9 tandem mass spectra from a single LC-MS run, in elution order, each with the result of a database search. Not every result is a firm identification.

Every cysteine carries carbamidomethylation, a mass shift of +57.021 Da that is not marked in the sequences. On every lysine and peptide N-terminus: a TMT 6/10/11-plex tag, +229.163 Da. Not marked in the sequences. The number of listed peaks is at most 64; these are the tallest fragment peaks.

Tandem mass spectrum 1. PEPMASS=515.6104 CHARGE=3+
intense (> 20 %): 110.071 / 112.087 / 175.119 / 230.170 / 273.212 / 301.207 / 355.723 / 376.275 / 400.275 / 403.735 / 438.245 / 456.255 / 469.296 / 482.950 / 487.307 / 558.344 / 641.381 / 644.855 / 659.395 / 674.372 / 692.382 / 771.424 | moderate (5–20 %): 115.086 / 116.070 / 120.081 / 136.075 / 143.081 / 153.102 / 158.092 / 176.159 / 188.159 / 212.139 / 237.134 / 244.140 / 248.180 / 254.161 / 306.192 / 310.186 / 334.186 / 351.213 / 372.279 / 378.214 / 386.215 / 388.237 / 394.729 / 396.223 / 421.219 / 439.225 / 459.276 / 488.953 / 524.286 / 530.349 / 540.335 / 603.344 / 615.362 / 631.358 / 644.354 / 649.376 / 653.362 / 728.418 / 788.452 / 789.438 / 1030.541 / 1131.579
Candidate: AVSAT[Phospho]PPRPPSR, 95%
Precursor mass error: +1.2 ppm
Cleavages seen: 7 of 11
Precursor neutral mass: 1543.809 Da
Peak labels: 112.09 -> imm R-NH3, 158.09 -> y1-NH3, 175.12 -> y1, 230.17 -> whole tag, 244.14 -> y2-H2O, 254.16 -> internal-PR, 273.21 -> a1, 301.21 -> b1, 351.21 -> internal-PPR, 372.28 -> a2, 394.73 -> y7-H2O++, 400.28 -> b2, 403.74 -> y7++, 438.25 -> y4-H2O, 439.23 -> y4-NH3, 456.26 -> y4, 469.30 -> b3-H2O, 482.95 -> prec-H3PO4+++, 487.31 -> b3, 524.29 -> y10-H3PO4++, 530.35 -> a4, 540.34 -> b4-H2O, 558.34 -> b4, 641.38 -> b5-H3PO4, 692.38 -> y6-NH3, 788.45 -> y7-H2O, 789.44 -> y7-NH3

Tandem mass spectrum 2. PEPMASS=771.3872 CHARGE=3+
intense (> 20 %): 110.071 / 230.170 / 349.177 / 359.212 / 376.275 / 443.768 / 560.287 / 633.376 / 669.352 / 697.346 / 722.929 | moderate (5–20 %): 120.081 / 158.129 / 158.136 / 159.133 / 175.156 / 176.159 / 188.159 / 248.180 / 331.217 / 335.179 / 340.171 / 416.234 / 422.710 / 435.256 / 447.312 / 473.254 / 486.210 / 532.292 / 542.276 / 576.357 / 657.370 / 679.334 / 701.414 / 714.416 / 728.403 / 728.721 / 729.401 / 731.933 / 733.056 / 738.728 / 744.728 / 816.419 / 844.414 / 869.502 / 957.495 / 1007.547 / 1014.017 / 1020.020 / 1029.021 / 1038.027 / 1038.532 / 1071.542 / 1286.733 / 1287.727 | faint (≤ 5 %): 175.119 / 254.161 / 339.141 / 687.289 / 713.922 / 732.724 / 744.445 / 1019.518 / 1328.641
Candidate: EGGSHFINTSS[Phospho]PRGEAK, 90%
Precursor mass error: +1.5 ppm
Cleavages seen: 13 of 16
Precursor neutral mass: 2311.140 Da
Peak labels: 110.07 -> imm H, 120.08 -> imm F, 230.17 -> whole tag, 254.16 -> internal-PR, 331.22 -> a1, 339.14 -> internal-GGSH, 340.17 -> b5-H2O++, 349.18 -> b5++, 359.21 -> b1, 376.28 -> y1, 416.23 -> b2, 422.71 -> b6++, 435.26 -> y6-NH3++, 443.77 -> y6++, 447.31 -> y2, 473.25 -> b3, 532.29 -> a4, 542.28 -> b4-H2O, 560.29 -> b4, 576.36 -> y3, 633.38 -> y4, 669.35 -> a5, 679.33 -> b5-H2O, 697.35 -> b5, 738.73 -> prec-H3PO4+++, 816.42 -> a6, 844.41 -> b6, 869.50 -> y6-NH3, 957.50 -> b7, 1071.54 -> b8, 1328.64 -> b11-H3PO4

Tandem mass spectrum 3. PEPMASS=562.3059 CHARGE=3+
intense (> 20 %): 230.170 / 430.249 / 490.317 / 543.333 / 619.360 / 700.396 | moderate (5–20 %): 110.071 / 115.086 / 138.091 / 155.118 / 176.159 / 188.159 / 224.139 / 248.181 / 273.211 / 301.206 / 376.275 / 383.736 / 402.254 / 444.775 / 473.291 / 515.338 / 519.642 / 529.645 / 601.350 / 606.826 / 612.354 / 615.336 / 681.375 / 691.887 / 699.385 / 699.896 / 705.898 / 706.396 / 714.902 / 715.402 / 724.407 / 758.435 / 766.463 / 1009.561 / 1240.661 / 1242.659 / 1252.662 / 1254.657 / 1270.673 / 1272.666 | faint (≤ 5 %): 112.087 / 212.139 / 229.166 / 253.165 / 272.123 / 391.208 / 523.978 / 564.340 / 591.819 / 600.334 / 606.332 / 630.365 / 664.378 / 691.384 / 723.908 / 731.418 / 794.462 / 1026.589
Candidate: AEISS[Phospho]IRENK, 90%; or AEIS[Phospho]SIRENK, 10%
The peaks do not settle the modification site.
Precursor mass error: -0.2 ppm
Cleavages seen: 8 of 9
Precursor neutral mass: 1683.896 Da
Peak labels (best match): 112.09 -> imm R-NH3, 230.17 -> whole tag, 273.21 -> a1, 301.21 -> b1, 376.28 -> y1, 402.25 -> a2, 430.25 -> b2, 444.78 -> y5++, 473.29 -> y2-NH3, 490.32 -> y2, 515.34 -> a3, 529.65 -> prec-H3PO4+++, 543.33 -> b3, 601.35 -> y3-H2O, 606.33 -> b9-H3PO4++, 612.35 -> b4-H2O, 619.36 -> y3, 630.37 -> b4, 699.39 -> b5-H3PO4, 758.44 -> y4-NH3

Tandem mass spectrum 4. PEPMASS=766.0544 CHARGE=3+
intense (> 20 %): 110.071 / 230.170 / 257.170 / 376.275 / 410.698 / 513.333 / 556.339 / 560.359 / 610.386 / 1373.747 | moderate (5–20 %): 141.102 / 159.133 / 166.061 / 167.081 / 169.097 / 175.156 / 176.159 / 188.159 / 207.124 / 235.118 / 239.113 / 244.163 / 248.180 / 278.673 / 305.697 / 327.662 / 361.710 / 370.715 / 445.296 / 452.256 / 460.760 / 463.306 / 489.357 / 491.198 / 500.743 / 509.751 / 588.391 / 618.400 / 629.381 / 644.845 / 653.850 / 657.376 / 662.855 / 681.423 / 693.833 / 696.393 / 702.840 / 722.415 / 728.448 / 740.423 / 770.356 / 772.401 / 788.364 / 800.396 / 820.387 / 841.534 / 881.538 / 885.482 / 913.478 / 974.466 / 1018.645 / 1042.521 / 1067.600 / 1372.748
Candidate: TRS[Phospho]PS[Phospho]PTLGESLAPHK, 55%; or TRS[Phospho]PSPT[Phospho]LGESLAPHK, 30%; or T[Phospho]RSPS[Phospho]PTLGESLAPHK, 5%
The peaks do not settle the modification site.
Precursor neutral mass: 2295.141 Da
Peak labels (best match): 110.07 -> imm H, 141.10 -> internal-AP-CO, 169.10 -> internal-AP, 207.12 -> internal-PH-CO, 230.17 -> whole tag, 235.12 -> internal-PH, 244.16 -> b2++, 257.17 -> y2++, 278.67 -> b3-H3PO4++, 305.70 -> y3++, 327.66 -> b3++, 376.28 -> y1, 410.70 -> b5-H3PO4++, 509.75 -> b7-H3PO4++, 513.33 -> y2, 556.34 -> b3-H3PO4, 610.39 -> y3, 681.42 -> y4, 702.84 -> b11-H3PO4++, 820.39 -> b5-H3PO4, 881.54 -> y6, 974.47 -> y15-H2O++, 1067.60 -> y8

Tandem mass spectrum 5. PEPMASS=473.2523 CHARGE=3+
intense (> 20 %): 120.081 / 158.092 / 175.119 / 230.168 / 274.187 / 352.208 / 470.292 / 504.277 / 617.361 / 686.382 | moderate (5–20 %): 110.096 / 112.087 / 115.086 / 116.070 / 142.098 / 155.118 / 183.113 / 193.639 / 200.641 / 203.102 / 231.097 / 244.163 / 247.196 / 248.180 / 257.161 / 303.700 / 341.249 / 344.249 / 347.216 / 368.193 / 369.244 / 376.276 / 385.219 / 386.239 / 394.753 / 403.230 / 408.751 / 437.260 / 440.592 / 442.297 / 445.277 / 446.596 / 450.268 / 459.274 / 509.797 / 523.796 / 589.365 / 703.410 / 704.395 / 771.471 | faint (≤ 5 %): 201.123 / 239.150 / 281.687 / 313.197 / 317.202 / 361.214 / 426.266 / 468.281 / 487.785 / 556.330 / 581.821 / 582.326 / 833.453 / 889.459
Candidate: RTFS[Phospho]LTEVR, 98%
Precursor mass error: +1.5 ppm
Cleavages seen: 7 of 8
Precursor neutral mass: 1416.735 Da
Peak labels: 112.09 -> imm R-NH3, 120.08 -> imm F, 158.09 -> y1-NH3, 175.12 -> y1, 193.64 -> b1++, 203.10 -> internal-TE-CO, 230.17 -> whole tag, 231.10 -> internal-TE, 244.16 -> b2++, 257.16 -> y2-NH3, 274.19 -> y2, 352.21 -> b4-H3PO4++, 385.22 -> y3-H2O, 403.23 -> y3, 408.75 -> b5-H3PO4++, 440.59 -> prec-H3PO4+++, 459.27 -> b6-H3PO4++, 470.29 -> b2-NH3, 504.28 -> y4, 523.80 -> b7-H3PO4++, 617.36 -> y5, 686.38 -> y6-H3PO4, 703.41 -> b4-H3PO4, 833.45 -> y7-H3PO4

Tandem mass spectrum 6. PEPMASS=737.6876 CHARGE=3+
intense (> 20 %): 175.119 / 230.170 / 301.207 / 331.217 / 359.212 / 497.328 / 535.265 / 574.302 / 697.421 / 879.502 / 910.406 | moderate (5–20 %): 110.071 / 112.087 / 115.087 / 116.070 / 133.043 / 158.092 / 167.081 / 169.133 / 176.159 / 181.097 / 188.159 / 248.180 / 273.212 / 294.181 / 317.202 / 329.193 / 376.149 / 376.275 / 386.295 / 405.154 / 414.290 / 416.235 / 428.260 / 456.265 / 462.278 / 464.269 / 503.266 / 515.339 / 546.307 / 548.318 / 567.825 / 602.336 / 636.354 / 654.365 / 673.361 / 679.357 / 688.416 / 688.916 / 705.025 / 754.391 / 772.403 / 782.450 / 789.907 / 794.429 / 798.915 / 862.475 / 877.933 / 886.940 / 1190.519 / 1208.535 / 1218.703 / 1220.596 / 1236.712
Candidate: EPPTIRPNS[Phospho]PYDLCSR, 99%
Precursor mass error: +0.7 ppm
Cleavages seen: 8 of 15
Precursor neutral mass: 2210.041 Da
Peak labels: 112.09 -> imm R-NH3, 133.04 -> imm C(cam), 158.09 -> y1-NH3, 175.12 -> y1, 230.17 -> whole tag, 331.22 -> a1, 359.21 -> b1, 376.15 -> internal-PYD, 405.15 -> y3-NH3, 456.27 -> b2, 462.28 -> b6++, 535.27 -> y4, 567.83 -> b8++, 602.34 -> b9-H3PO4++, 636.35 -> b4-H2O, 654.37 -> b4, 705.03 -> prec-H3PO4+++, 789.91 -> b12-H3PO4++, 877.93 -> y15-H3PO4++, 910.41 -> y7, 1190.52 -> y10-H3PO4

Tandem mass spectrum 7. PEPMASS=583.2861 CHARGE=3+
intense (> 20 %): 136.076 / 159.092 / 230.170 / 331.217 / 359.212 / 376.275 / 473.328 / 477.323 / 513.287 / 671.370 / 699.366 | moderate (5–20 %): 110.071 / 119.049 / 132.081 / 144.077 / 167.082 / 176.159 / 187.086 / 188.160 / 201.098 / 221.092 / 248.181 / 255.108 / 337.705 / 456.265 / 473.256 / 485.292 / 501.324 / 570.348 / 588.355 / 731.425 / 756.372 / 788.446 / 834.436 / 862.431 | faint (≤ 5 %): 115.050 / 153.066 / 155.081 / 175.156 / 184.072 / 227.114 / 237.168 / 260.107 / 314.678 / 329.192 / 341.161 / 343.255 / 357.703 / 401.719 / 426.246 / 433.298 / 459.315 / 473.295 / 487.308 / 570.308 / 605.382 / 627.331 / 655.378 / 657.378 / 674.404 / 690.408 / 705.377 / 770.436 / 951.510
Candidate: EPGWYGGS[Phospho]QTK, 99%
Precursor mass error: -1.1 ppm
Cleavages seen: 8 of 10
Precursor neutral mass: 1746.836 Da
Peak labels: 115.05 -> internal-GG, 136.08 -> imm Y, 155.08 -> internal-PG, 159.09 -> imm W, 221.09 -> internal-YG, 230.17 -> whole tag, 331.22 -> a1, 337.71 -> y4-H3PO4++, 341.16 -> internal-PGW, 359.21 -> b1, 376.28 -> y1, 456.27 -> b2, 459.32 -> y2-H2O, 477.32 -> y2, 485.29 -> a3, 513.29 -> b3, 588.36 -> y3-NH3, 605.38 -> y3, 671.37 -> a4, 674.40 -> y4-H3PO4, 699.37 -> b4, 731.43 -> y5-H3PO4, 788.45 -> y6-H3PO4, 834.44 -> a5, 862.43 -> b5, 951.51 -> y7-H3PO4

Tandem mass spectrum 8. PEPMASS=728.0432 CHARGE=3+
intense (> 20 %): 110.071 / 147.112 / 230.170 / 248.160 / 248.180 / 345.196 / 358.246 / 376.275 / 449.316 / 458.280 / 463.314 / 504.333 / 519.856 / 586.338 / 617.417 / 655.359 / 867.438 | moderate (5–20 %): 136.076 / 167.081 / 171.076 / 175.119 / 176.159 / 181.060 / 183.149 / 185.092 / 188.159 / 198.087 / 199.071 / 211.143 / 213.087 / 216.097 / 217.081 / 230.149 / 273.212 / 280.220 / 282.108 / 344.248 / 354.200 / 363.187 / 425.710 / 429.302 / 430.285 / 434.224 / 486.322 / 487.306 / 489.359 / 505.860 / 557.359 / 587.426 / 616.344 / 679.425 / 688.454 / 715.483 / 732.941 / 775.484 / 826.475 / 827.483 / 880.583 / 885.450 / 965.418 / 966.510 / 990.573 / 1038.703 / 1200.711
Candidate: DLQS[Phospho]PDVQSQSALQK, 99%
Precursor mass error: -0.3 ppm
Cleavages seen: 10 of 14
Precursor neutral mass: 2181.108 Da
Peak labels: 230.17 -> whole tag, 345.20 -> b1, 376.28 -> y1, 430.29 -> a2, 458.28 -> b2, 486.32 -> y2-H2O, 487.31 -> y2-NH3, 504.33 -> y2, 586.34 -> b3, 617.42 -> y3, 655.36 -> b4-H3PO4, 688.45 -> y4, 775.48 -> y5, 867.44 -> b6-H3PO4, 965.42 -> b6, 966.51 -> b7-H3PO4, 990.57 -> y7

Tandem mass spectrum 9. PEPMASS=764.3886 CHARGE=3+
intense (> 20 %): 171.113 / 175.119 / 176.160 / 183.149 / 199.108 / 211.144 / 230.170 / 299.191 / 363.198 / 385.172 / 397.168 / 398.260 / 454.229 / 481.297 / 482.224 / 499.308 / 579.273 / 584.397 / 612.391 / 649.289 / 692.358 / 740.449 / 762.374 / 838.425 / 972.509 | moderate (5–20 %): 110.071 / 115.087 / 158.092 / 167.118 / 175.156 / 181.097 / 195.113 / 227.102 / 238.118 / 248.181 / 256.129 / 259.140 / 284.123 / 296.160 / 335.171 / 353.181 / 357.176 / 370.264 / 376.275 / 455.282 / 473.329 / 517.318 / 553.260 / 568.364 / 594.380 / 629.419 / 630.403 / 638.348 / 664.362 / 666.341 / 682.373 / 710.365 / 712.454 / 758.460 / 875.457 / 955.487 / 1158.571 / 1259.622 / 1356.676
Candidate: S[Phospho]VTIQPPTGEPLLGNDSTR, 99%
Precursor mass error: +1.3 ppm
Cleavages seen: 12 of 18
Precursor neutral mass: 2290.144 Da
Peak labels: 158.09 -> y1-NH3, 167.12 -> internal-PP-CO, 171.11 -> internal-LG, 175.12 -> y1, 181.10 -> internal-PT-H2O, 183.15 -> internal-PL-CO, 195.11 -> internal-PP, 199.11 -> internal-PT, 211.14 -> internal-PL, 227.10 -> internal-EP, 230.17 -> whole tag, 238.12 -> internal-PTG-H2O, 256.13 -> internal-PTG, 259.14 -> y2-NH3, 284.12 -> internal-GEP, 296.16 -> internal-PPT, 353.18 -> internal-PPTG, 363.20 -> y3, 385.17 -> internal-PTGE, 397.17 -> b1, 398.26 -> b2-H3PO4, 482.22 -> internal-PPTGE, 499.31 -> b3-H3PO4, 579.27 -> b3-H2O, 612.39 -> b4-H3PO4, 649.29 -> y6, 682.37 -> a4, 692.36 -> b4-H2O, 710.37 -> b4, 740.45 -> b5-H3PO4, 762.37 -> y7, 838.43 -> b5, 875.46 -> y8, 955.49 -> y9-NH3, 972.51 -> y9, 1158.57 -> y11, 1259.62 -> y12, 1356.68 -> y13

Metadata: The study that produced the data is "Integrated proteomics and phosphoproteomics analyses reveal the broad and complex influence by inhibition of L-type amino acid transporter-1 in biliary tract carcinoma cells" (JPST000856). Material from Homo sapiens was analysed. Conditions of this sample: strain: KKU-100; material: biliary tract cancer cells; extract: IMAC phosphopeptide enrichment. Proteins were proteolysed with trypsin. Acquired on Q Exactive.